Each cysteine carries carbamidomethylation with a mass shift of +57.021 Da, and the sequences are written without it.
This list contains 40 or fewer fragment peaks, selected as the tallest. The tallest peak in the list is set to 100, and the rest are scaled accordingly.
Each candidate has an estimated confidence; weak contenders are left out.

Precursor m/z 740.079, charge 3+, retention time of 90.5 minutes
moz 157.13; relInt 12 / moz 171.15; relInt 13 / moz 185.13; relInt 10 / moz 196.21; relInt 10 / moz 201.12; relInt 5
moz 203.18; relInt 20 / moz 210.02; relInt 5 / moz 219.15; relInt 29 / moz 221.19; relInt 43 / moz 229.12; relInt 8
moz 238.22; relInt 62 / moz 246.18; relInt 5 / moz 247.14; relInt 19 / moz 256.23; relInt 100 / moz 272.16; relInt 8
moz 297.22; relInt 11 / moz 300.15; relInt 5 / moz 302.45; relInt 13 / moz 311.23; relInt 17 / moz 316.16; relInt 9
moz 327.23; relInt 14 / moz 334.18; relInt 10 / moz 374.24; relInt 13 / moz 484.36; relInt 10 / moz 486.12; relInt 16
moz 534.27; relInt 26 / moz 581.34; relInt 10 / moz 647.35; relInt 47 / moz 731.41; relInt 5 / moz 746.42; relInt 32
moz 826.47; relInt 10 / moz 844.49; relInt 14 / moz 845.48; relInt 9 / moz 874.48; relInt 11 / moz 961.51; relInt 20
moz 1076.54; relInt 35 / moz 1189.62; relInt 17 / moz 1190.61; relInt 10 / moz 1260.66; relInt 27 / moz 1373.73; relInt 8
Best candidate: VFSLAVNLIAIDSQVLCGAVK via the M+1 peak
ID confidence: 85%
Molecular formula: C100H169N25O29S; Explained intensity: 52%; Bond coverage: 14 of 20
Assignments: internal LA-CO (157.13), internal LA (185.13), internal SL (201.12), a2 (219.15), internal ID (229.12), y2 (246.18), b2 (247.14), internal SLA (272.16), internal AID (300.15), b3-H2O (316.16), b3 (334.18), y4 (374.24), y5 (534.27), y6 (647.35), b7 (731.41), y7 (746.42), b8-H2O (826.47), b8 (844.49), y8 (874.48), y9 (961.51), y10 (1076.54), y11 (1189.62), y12 (1260.66), y13 (1373.73)

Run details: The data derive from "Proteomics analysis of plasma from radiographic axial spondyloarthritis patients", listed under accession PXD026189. The sample material stems from Homo sapiens. Recorded for this sample: material: depleted plasma; time: baseline; treatment: none (pre-treatment); clinical group: axial spondyloarthritis, non-responder. Protein cleavage by trypsin. Spectrometer: Q Exactive HF.